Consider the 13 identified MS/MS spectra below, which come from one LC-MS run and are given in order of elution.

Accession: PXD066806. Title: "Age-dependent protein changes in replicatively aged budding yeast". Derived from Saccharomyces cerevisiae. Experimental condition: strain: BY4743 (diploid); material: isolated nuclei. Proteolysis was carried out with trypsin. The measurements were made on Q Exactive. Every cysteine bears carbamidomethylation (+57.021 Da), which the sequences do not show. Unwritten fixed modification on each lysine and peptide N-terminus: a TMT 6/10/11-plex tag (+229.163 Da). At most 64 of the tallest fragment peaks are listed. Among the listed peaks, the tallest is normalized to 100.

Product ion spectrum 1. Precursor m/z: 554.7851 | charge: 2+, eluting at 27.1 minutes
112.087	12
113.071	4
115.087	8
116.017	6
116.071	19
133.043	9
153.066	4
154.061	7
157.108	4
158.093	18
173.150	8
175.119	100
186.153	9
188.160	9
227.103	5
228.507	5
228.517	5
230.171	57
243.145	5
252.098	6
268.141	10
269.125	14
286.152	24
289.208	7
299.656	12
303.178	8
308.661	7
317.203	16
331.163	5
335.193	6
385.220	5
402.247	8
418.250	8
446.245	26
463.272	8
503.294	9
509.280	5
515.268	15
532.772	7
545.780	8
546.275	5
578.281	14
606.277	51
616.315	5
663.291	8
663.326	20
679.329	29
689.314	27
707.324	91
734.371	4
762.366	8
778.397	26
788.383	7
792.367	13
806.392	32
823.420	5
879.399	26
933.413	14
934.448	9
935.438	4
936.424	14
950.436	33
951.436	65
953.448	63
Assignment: SECTVQR
Certainty: 99%
Peak identities: 175.12 is y1, 707.32 is b4, 230.17 is cleaved tag, 606.28 is b3, 806.39 is b5, 679.33 is a4, 689.31 is b4-H2O, 778.40 is a5, 446.25 is b2, 286.15 is y2-NH3, 663.33 is y5, 158.09 is y1-NH3, 317.20 is b1, 578.28 is a3, 792.37 is y6, 112.09 is imm R-NH3, 133.04 is imm C(cam), 934.45 is b6, 503.29 is y4, 545.78 is prec-H2O 2+, 402.25 is y3, 303.18 is y2, 418.25 is a2, 289.21 is a1, 788.38 is b5-H2O, 243.15 is y4-H2O 2+, 546.28 is prec-NH3 2+, 385.22 is y3-NH3, 157.11 is y1-H2O

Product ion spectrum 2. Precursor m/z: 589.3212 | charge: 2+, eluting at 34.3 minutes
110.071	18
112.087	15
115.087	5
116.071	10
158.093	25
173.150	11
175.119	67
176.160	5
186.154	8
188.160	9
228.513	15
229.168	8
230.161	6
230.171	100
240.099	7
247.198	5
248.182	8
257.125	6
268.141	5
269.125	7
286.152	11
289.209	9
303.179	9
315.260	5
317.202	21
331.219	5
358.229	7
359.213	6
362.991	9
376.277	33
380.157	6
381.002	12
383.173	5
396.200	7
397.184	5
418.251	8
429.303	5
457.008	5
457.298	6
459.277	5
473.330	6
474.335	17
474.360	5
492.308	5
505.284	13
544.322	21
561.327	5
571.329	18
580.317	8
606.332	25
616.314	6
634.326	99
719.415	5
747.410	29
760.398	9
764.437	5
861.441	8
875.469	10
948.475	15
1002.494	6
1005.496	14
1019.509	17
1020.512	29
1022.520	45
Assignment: STSEIQQR
Certainty: 99%
Peak identities: 230.17 is cleaved tag, 634.33 is b4, 175.12 is y1, 747.41 is b5, 606.33 is a4, 158.09 is y1-NH3, 317.20 is b1, 544.32 is y4, 112.09 is imm R-NH3, 505.28 is b3, 286.15 is y2-NH3, 875.47 is b6, 289.21 is a1, 303.18 is y2, 760.40 is y6, 580.32 is prec-H2O 2+, 861.44 is y7, 418.25 is b2, 616.31 is b4-H2O, 719.42 is a5

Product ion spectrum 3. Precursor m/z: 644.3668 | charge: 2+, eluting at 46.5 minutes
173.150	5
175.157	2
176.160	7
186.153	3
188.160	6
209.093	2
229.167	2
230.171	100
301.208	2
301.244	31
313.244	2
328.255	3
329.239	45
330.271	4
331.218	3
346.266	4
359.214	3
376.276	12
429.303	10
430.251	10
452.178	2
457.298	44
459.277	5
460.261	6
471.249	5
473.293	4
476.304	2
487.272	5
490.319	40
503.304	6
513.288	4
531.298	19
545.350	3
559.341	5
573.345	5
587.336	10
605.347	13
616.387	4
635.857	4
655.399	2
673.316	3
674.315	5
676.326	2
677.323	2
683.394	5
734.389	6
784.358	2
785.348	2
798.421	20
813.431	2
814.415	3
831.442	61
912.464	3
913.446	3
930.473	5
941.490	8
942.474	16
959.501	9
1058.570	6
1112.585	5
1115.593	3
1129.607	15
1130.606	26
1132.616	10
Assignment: VQPEDNK
Certainty: 99%
Peak identities: 230.17 is cleaved tag, 831.44 is y5, 329.24 is b1, 457.30 is b2, 490.32 is y2, 301.24 is a1, 798.42 is b5, 942.47 is y6-NH3, 605.35 is y3, 376.28 is y1, 429.30 is a2, 587.34 is y3-H2O, 959.50 is y6, 941.49 is y6-H2O, 734.39 is y4, 471.25 is y6-H2O 2+, 683.39 is b4, 473.29 is y2-NH3, 635.86 is prec-NH3 2+, 912.46 is b6, 814.42 is y5-NH3, 655.40 is a4, 813.43 is y5-H2O

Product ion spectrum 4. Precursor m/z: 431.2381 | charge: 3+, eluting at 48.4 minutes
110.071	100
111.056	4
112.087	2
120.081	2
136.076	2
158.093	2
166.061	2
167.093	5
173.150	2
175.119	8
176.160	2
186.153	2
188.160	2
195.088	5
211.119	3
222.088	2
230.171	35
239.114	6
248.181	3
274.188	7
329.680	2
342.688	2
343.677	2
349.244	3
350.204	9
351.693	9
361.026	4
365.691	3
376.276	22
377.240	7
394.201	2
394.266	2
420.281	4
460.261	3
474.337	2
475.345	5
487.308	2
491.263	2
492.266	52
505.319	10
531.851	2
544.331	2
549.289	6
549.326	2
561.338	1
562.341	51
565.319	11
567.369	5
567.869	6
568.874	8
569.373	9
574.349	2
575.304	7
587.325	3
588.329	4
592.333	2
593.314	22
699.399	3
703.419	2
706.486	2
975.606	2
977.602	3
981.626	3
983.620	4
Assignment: FDTHGEK
Certainty: 99%
Peak identities: 110.07 is imm H, 492.27 is b2, 562.34 is y3, 230.17 is cleaved tag, 376.28 is y1, 593.31 is b3, 565.32 is a3, 505.32 is y2, 350.20 is y4 2+, 575.30 is b3-H2O, 377.24 is b1, 239.11 is internal TH, 195.09 is internal HG, 167.09 is internal HG-CO, 365.69 is b4 2+, 349.24 is a1, 211.12 is internal TH-CO, 699.40 is y4, 120.08 is imm F, 544.33 is y3-H2O, 487.31 is y2-H2O, 394.20 is b5 2+

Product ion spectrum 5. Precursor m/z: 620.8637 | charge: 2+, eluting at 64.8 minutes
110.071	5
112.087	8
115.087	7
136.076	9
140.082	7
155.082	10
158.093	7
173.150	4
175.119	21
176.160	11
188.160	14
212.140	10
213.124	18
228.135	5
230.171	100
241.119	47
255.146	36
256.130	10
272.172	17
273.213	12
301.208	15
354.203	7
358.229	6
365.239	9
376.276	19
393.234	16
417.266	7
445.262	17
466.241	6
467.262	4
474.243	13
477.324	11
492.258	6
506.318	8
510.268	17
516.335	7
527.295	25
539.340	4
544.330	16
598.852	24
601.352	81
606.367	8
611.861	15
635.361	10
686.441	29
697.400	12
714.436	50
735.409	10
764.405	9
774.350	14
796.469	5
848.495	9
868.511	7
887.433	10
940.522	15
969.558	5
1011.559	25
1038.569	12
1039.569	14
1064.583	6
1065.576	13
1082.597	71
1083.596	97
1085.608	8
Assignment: AGSVGIPGTPR
Certainty: 99%
Peak identities: 230.17 is cleaved tag, 601.35 is b5, 714.44 is b6, 255.15 is y2-NH3, 686.44 is a6, 527.30 is y5, 175.12 is y1, 445.26 is b3, 272.17 is y2, 510.27 is y5-NH3, 544.33 is b4, 940.52 is y10, 301.21 is b1, 611.86 is prec-H2O 2+, 697.40 is y7, 273.21 is a1, 256.13 is internal PGT, 112.09 is imm R-NH3, 158.09 is y1-NH3, 516.34 is a4, 868.51 is b8, 417.27 is a3, 358.23 is b2, 796.47 is y8, 969.56 is b9

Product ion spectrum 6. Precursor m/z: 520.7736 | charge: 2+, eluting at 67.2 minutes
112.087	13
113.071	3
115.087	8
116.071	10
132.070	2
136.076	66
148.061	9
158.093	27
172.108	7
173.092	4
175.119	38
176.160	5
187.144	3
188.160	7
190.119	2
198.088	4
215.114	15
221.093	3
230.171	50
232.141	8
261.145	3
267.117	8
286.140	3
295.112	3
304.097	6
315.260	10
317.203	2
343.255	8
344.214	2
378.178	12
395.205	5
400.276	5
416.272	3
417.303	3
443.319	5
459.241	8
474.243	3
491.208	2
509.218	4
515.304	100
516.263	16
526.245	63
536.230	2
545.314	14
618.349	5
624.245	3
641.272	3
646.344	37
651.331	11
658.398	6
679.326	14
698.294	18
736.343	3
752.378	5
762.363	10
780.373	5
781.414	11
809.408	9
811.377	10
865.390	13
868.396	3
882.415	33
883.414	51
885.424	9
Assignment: LGDMYGR
Certainty: 99%
Peak identities: 515.30 is b3, 136.08 is imm Y, 526.25 is y4, 230.17 is cleaved tag, 175.12 is y1, 646.34 is b4, 158.09 is y1-NH3, 698.29 is y6, 215.11 is y2-NH3, 112.09 is imm R-NH3, 378.18 is y3-NH3, 781.41 is a5, 315.26 is a1, 809.41 is b5, 267.12 is internal MY-CO, 232.14 is y2, 343.26 is b1, 304.10 is internal GDM, 395.21 is y3, 618.35 is a4, 400.28 is b2, 509.22 is y4-NH3, 624.25 is y5-NH3, 295.11 is internal MY, 221.09 is internal YG, 641.27 is y5

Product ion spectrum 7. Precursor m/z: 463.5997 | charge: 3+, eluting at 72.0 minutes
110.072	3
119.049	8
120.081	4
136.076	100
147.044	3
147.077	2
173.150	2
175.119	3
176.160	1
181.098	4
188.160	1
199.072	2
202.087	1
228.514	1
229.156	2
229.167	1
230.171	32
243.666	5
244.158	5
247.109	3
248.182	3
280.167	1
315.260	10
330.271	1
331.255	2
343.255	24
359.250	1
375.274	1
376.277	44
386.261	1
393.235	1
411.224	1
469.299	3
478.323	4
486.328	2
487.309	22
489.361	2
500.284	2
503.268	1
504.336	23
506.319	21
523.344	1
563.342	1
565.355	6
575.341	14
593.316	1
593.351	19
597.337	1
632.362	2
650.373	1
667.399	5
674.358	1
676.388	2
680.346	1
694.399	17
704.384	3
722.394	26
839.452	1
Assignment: LYSEYQK
Certainty: 98%
Peak identities: 136.08 is imm Y, 376.28 is y1, 230.17 is cleaved tag, 722.39 is b4, 343.26 is b1, 504.34 is y2, 487.31 is y2-NH3, 506.32 is b2, 593.35 is b3, 694.40 is a4, 575.34 is b3-H2O, 315.26 is a1, 565.36 is a3, 667.40 is y3, 244.16 is y2-NH3 2+, 478.32 is a2, 704.38 is b4-H2O, 486.33 is y2-H2O, 650.37 is y3-NH3, 359.25 is y1-NH3

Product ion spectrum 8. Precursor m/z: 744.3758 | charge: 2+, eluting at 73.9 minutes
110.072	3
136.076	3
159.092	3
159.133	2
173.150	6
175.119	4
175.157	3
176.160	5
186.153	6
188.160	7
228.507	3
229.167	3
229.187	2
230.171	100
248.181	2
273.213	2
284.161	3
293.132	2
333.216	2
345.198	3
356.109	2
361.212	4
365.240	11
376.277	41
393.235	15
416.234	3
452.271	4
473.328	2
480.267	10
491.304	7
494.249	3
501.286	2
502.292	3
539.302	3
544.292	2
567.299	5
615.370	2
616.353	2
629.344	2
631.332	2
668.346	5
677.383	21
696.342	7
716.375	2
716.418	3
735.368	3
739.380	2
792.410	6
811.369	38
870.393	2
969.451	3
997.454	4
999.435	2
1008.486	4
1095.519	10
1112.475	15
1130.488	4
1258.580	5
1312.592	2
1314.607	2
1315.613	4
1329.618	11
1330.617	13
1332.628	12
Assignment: YSSEDWDK
Certainty: 99%
Peak identities: 230.17 is cleaved tag, 376.28 is y1, 811.37 is b5, 677.38 is y3, 1112.48 is b7, 393.24 is b1, 365.24 is a1, 1095.52 is y7, 480.27 is b2, 491.30 is y2, 696.34 is b4, 792.41 is y4, 567.30 is b3, 668.35 is a4, 1008.49 is y6, 452.27 is a2, 997.45 is b6, 735.37 is prec-H2O 2+, 969.45 is a6, 159.09 is imm W, 136.08 is imm Y, 539.30 is a3

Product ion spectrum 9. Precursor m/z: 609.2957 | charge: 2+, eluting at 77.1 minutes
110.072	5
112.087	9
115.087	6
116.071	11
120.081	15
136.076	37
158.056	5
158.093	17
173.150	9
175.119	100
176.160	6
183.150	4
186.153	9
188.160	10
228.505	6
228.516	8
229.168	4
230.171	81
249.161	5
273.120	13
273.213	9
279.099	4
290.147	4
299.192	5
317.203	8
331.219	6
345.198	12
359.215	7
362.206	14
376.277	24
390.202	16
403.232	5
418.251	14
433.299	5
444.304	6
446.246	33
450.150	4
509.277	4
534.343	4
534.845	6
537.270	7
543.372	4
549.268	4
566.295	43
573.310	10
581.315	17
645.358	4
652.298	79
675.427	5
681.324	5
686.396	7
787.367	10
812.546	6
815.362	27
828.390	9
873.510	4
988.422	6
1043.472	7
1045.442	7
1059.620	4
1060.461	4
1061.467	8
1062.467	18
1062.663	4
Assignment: CFDYIDR
Certainty: 99%
Peak identities: 175.12 is y1, 230.17 is cleaved tag, 652.30 is b3, 566.30 is y4, 136.08 is imm Y, 815.36 is b4, 158.09 is y1-NH3, 390.20 is b1, 120.08 is imm F, 362.21 is a1, 273.12 is y2-NH3, 787.37 is a4, 112.09 is imm R-NH3, 828.39 is y6, 1043.47 is b6, 537.27 is b2, 403.23 is y3, 681.32 is y5, 279.10 is internal DY, 290.15 is y2, 509.28 is a2, 549.27 is y4-NH3

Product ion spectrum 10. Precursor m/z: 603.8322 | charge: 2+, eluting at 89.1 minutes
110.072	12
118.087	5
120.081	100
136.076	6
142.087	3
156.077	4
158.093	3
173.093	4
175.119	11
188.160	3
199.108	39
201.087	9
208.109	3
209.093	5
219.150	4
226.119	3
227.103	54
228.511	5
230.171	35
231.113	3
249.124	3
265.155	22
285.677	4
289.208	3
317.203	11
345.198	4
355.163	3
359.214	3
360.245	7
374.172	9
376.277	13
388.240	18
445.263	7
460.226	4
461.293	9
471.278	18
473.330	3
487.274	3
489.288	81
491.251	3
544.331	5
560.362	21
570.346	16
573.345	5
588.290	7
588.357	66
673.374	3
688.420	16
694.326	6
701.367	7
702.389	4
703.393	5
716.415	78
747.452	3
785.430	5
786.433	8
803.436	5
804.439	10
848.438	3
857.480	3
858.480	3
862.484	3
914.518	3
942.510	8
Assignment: DDQIFALR
Certainty: 90%
Peak identities: 120.08 is imm F, 489.29 is y4-NH3, 230.17 is cleaved tag, 317.20 is a1, 175.12 is y1, 701.37 is b4, 588.29 is b3, 460.23 is b2, 345.20 is b1, 848.44 is b5, 747.45 is y6, 862.48 is y7, 158.09 is y1-NH3, 673.37 is a4

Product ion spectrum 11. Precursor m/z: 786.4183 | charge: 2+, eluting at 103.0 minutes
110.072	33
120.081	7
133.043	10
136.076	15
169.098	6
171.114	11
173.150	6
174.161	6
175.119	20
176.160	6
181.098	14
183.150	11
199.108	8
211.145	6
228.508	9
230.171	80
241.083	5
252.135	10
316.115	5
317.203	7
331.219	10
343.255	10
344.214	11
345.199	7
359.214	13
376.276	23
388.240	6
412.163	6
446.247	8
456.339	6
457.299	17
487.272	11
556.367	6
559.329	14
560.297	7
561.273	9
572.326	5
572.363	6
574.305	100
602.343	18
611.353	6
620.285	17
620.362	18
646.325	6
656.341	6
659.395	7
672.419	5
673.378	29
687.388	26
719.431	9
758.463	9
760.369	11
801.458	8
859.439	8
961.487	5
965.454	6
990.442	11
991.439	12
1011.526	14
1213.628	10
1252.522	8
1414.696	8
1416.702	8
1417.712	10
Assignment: ESLIECPPLER
Certainty: 90%
Peak identities: 230.17 is cleaved tag, 175.12 is y1, 559.33 is b3, 359.21 is b1, 1213.63 is y10, 133.04 is imm C(cam), 331.22 is a1, 801.46 is b5, 446.25 is b2, 611.35 is y5, 672.42 is b4, 961.49 is b6

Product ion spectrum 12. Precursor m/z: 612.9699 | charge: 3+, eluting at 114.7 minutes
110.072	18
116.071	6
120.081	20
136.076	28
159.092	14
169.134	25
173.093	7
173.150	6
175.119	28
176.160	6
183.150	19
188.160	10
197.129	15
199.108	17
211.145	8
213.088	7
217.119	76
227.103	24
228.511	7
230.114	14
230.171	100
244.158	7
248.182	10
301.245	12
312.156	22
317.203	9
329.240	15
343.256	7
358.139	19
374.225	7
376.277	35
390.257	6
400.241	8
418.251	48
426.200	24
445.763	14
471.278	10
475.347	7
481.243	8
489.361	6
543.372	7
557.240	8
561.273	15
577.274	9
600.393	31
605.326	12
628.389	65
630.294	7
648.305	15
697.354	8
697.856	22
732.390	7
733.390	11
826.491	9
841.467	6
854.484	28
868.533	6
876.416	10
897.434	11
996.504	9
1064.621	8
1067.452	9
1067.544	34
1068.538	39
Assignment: DTDSLDNELTESLR
Certainty: 90%
Peak identities: 230.17 is cleaved tag, 418.25 is a2, 175.12 is y1, 561.27 is b3, 648.31 is b4, 605.33 is y5, 876.42 is b6, 317.20 is a1, 630.29 is b4-H2O

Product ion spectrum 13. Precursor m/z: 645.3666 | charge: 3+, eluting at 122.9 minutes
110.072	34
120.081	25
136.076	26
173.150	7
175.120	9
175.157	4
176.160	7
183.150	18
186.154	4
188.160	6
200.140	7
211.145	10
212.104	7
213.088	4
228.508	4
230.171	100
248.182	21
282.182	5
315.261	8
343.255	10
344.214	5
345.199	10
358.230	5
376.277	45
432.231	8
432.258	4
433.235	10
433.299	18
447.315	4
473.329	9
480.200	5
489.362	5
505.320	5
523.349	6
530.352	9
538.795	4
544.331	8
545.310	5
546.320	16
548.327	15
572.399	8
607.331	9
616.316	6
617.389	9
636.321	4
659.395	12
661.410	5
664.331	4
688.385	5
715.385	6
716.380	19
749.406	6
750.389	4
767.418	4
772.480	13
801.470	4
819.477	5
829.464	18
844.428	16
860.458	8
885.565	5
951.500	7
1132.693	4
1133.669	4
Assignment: NSVGELPIAYIDGK
Certainty: 99%
Peak identities: 230.17 is cleaved tag, 376.28 is y1, 136.08 is imm Y, 716.38 is b5, 433.30 is y2, 829.46 is b6, 548.33 is y3, 688.39 is a5, 282.18 is internal PIA, 661.41 is y4, 344.21 is b1, 801.47 is a6